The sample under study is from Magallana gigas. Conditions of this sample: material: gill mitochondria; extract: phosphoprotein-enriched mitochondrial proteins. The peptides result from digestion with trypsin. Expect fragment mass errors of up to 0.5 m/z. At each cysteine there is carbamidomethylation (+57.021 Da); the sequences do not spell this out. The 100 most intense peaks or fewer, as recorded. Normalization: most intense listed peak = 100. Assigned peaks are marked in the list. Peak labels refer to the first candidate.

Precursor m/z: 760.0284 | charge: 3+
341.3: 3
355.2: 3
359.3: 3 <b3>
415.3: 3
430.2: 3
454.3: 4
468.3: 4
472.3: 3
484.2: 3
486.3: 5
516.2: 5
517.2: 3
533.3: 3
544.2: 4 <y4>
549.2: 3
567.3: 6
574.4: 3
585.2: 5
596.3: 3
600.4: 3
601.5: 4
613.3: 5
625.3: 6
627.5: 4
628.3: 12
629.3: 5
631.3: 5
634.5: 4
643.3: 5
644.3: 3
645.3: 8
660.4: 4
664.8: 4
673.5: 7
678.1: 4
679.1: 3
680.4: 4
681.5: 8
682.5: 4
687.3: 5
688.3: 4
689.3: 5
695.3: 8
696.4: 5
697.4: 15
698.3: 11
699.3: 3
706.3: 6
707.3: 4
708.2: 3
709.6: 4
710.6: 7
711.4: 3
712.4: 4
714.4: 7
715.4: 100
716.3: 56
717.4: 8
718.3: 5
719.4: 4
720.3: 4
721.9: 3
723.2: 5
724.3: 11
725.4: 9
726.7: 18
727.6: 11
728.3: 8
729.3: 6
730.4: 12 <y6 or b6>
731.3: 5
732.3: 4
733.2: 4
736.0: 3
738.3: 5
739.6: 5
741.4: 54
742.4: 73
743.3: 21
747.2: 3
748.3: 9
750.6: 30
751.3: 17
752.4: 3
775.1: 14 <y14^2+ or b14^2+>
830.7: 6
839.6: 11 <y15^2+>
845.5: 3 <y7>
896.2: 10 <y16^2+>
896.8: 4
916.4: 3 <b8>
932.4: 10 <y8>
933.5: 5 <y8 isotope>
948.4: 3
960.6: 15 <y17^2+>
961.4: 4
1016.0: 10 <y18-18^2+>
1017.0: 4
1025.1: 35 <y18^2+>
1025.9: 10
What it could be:
1. TKEELEGEKSSQSDGEQIQR - 99%
Theoretical neutral mass: 2277.0721 Da; Precursor mass error: -3.8 ppm; Share of listed intensity explained: 15%; Observed mass: 2277.063 Da